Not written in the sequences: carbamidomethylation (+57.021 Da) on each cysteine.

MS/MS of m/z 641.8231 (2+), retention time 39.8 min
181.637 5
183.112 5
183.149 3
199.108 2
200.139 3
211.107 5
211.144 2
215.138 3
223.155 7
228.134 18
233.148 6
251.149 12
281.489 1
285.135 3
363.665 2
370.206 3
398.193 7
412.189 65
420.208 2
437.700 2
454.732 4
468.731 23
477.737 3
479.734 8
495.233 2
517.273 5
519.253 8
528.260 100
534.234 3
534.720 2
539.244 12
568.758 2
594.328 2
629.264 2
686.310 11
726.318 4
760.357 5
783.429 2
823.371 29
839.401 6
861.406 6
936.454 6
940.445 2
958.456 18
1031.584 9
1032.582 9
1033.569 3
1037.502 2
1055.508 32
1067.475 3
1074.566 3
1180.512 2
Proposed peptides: {"INPPTGADFHIT": "99%"}
Modified residues: none | Theoretical neutral mass: 1281.6354 Da | Precursor error: -2.9 ppm | Explained intensity: 54% | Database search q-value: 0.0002 | Order not shown by the fragments: I1-N2, G6-D8, I11-T12
Peaks accounted for: int PT 199.108, a2 200.139, b2-NH3 211.107, y2-H2O 215.138, int HI-CO 223.155, b2 228.134, y2 233.148, int HI 251.149, int FH 285.135, y3 370.206, y9^2 479.734, y4 517.273, y10-H2O^2 519.253, y10^2 528.260, int PPTGAD 539.244, y7 760.357, y8 861.406, y9-H2O 940.445, y9 958.456, y10-H2O 1037.502, y10 1055.508

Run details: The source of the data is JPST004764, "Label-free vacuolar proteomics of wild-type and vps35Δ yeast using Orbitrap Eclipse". The sample derives from Saccharomyces cerevisiae. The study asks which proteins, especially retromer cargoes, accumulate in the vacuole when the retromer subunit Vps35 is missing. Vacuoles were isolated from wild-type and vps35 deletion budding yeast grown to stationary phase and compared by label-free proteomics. Conditions of this sample: strain: BY4741; material: isolated vacuoles; genotype: wild type; time: stationary phase. Protease for the digest: trypsin. The peptide ions were fragmented by HCD; the mass spectrometer was Orbitrap Eclipse.